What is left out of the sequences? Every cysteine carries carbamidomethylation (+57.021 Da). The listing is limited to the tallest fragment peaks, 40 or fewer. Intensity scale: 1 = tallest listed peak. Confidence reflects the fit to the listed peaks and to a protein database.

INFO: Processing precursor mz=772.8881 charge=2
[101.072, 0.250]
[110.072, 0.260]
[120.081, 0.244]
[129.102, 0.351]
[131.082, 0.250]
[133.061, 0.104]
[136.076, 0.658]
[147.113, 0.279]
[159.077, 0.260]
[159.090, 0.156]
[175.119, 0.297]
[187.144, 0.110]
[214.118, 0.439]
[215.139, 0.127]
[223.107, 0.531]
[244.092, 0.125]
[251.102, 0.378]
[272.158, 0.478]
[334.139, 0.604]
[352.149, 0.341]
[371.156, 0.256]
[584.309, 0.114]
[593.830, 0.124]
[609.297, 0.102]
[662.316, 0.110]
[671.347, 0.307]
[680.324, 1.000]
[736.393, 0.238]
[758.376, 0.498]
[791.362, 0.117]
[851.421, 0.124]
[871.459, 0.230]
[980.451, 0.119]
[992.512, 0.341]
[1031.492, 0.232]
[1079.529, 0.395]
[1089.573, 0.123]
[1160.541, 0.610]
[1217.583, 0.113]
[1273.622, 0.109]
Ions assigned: 1160.54 is y11 | 758.38 is y8 | 272.16 is b3 | 671.35 is y7 | 175.12 is y1 | 159.08 is b2 | 131.08 is a2 | 1031.49 is y10 | 871.46 is y9 | 584.31 is y6 | 1273.62 is b13
Candidates: {"SALIECLSSGSPAPR": "very strong"}
Modifications: only the fixed ones; Elemental formula: C64H109N19O23S; Precursor error: -3.1 ppm; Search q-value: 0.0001; Protein match: Hemicentin-1 (HMCN1, Q96RW7); Order not fixed by the main ion series: S1-A2, G10-A13

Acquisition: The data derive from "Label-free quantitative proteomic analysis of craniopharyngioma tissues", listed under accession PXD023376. The sample material stems from Homo sapiens. Label-free proteomic comparison of the two craniopharyngioma subtypes, adamantinomatous (ACP) and papillary (PCP), using frozen tumor tissue. Six ACP and six PCP tumors were each analysed by single-run LC-MS/MS to find subtype-associated protein changes. Sample conditions: material: tumor tissue; clinical group: adamantinomatous craniopharyngioma. The digesting enzyme was trypsin. Acquisition: HCD on Q Exactive Plus.